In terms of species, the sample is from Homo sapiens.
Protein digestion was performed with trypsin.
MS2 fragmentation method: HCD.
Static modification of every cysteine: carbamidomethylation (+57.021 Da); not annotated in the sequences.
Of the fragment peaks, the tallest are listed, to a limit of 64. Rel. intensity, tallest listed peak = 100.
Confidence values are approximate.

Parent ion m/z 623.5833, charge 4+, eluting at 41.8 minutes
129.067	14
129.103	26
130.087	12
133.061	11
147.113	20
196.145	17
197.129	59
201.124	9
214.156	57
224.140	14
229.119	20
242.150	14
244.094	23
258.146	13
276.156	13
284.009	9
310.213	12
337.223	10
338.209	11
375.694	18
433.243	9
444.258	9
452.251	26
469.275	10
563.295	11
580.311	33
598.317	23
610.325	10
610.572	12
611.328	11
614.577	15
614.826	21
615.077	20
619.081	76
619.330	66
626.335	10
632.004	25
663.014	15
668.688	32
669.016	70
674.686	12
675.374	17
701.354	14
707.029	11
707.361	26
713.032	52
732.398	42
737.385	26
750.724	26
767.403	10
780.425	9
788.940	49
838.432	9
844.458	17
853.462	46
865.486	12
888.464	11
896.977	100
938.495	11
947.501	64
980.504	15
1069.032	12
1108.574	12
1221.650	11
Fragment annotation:
129.103 → y1-H2O
130.087 → y1-NH3
147.113 → y1
201.124 → int LD-CO
214.156 → a2
224.140 → b2-H2O
229.119 → int LD
242.150 → b2
244.094 → int DQ
258.146 → y2-H2O
276.156 → y2
337.223 → b3-H2O
338.209 → b3-NH3
433.243 → y7 2+
452.251 → b4-H2O
563.295 → y19 4+
580.311 → b5-H2O
598.317 → b5
611.328 → y10 2+
619.081 → precursor-H2O 4+
619.330 → precursor-NH3 4+
632.004 → y16 3+
674.686 → y17 3+
675.374 → y11 2+
713.032 → y18 3+
732.398 → y12 2+
737.385 → y6
750.724 → y19 3+
780.425 → y13-NH3 2+
788.940 → y13 2+
844.458 → y14-H2O 2+
853.462 → y14 2+
865.486 → y7
888.464 → y15-NH3 2+
896.977 → y15 2+
938.495 → y16-H2O 2+
947.501 → y16 2+
980.504 → y8
1108.574 → y9
1221.650 → y10
Peptide call: QILDQTSEINKLQDKNSFLEK (99%)
Monoisotopic mass: 2490.2966 Da
Cleavages seen: 16 of 20
Protein: Angiopoietin-2 (ANGPT2, O15123)
Species: Homo sapiens
Precursor neutral mass: 2490.304 Da
Order not shown by the fragments: Q1-I2, N16-L19